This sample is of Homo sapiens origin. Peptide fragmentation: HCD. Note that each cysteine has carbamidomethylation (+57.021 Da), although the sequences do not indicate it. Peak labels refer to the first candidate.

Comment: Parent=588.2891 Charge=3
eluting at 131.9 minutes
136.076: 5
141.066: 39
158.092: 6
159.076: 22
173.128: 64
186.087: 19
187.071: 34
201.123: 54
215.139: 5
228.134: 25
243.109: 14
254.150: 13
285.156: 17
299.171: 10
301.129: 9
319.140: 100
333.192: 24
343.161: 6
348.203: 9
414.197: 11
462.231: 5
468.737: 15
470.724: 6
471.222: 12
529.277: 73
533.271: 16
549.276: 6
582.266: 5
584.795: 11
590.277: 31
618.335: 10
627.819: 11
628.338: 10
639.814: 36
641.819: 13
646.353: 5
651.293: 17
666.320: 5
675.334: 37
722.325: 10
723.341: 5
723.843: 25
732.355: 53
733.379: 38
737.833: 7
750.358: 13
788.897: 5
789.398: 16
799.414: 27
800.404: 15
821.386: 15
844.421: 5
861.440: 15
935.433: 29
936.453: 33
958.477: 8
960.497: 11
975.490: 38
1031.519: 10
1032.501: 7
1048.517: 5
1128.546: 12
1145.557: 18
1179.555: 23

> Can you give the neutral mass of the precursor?
1761.845 Da, from (m/z − 1.00728) × 3.

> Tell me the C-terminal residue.
Y, tyrosine.

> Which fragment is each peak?
136.076 is imm(Y), 158.092 is internal-NA-CO, 159.076 is a2, 186.087 is internal-NA, 187.071 is b2, 228.134 is internal-IN, 285.156 is internal-NAV, 299.171 is internal-INA, 301.129 is y2-H2O, 319.140 is y2, 343.161 is internal-DIN, 348.203 is internal-PLH, 414.197 is b4, 468.737 is y8++, 529.277 is y4, 590.277 is y10++, 639.814 is y11++, 666.320 is b13++, 675.334 is y12++, 723.843 is y13-NH3++, 732.355 is y13++, 788.897 is y14++, 799.414 is y7, 1179.555 is y10

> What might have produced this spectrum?
ADINAVNEHGNVPLHY
Probability: 0.99
Close rivals: none close

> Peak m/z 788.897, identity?
m/z 788.897 is y14++: the last 14 residues (INAVNEHGNVPLHY), charge 2+.

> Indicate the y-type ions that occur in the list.
y2, y4, y7, y8, y10, y11, y12, y13 and y14.